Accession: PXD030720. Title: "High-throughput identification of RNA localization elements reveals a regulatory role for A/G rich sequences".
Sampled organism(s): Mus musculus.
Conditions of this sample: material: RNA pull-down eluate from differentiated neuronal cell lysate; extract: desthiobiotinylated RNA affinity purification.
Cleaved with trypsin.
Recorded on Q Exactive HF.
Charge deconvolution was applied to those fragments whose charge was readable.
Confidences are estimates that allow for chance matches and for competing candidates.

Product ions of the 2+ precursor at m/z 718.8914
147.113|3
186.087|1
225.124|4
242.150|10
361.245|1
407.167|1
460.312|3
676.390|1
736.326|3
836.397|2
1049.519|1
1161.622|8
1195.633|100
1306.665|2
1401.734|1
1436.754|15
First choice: LQPGDHLTDVTLK
P(correct): 0.90
PTMs: none | Calculated monoisotopic mass: 1435.7671 Da | Mass error: +0.8 ppm | Organism: Mus musculus
Ion assignments:
147.113|3 "y1"
186.087|1 "?"
225.124|4 "b2-17"
242.150|10 "b2"
361.245|1 "y3"
407.167|1 "internal PGDH"
460.312|3 "y4"
676.390|1 "y6"
736.326|3 "?"
836.397|2 "?"
1049.519|1 "?"
1161.622|8 "?"
1195.633|100 "y11"
1306.665|2 "y12-17"
1401.734|1 "?"
1436.754|15 "?"